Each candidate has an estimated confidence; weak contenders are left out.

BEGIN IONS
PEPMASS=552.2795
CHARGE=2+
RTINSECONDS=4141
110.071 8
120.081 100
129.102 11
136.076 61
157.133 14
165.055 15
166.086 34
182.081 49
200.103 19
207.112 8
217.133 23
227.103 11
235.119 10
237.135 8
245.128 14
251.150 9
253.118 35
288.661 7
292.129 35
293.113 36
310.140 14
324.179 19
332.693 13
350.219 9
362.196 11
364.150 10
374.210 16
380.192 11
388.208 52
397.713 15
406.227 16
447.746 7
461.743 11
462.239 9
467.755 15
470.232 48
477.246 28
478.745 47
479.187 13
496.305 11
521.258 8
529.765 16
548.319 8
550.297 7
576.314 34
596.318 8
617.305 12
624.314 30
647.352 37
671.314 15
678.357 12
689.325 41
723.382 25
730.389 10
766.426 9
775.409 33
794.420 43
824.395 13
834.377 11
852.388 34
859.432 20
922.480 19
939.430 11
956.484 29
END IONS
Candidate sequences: {"FPEIHVAQY": "99%"}
Mods: none; Monoisotopic mass: 1102.5447 Da; Precursor mass error: -0.3 ppm; Matched intensity: 63%; Backbone bonds with an ion: 8 of 8; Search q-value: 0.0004; Protein: SNW domain-containing protein 1 (SNW1, Q13573); Residues: 64-72; Taxon: Homo sapiens; Precursor neutral mass: 1102.544 Da; Order taken from the database: none
Peak labels:
182.081: y(1)
310.140: y(2)
617.305: y(5)
730.389: y(6)
859.432: y(7)
956.484: y(8)
478.745: y(8)^2
245.128: b(2)
624.314: b(5)
723.382: b(6)
362.196: b(6)^2
794.420: b(7)
397.713: b(7)^2
922.480: b(8)
461.743: b(8)^2
292.129: y(2)-H2O
293.113: y(2)-NH3
364.150: y(3)-NH3
470.232: y(8)-NH3^2
217.133: a(2)
596.318: a(5)
766.426: a(7)
200.103: int AQ
227.103: int PE
237.135: int HV
251.150: int IH
350.219: int IHV
380.192: int EIH
477.246: int PEIH
576.314: int PEIHV
647.352: int PEIHVA
110.071: imm(H)
120.081: imm(F)
136.076: imm(Y)

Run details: Source species: Homo sapiens. Experimental condition: extract: HLA-I bound peptides (immunoprecipitation). These are peptides measured without any protease digest. Instrument: Orbitrap Fusion Lumos; fragmentation: HCD.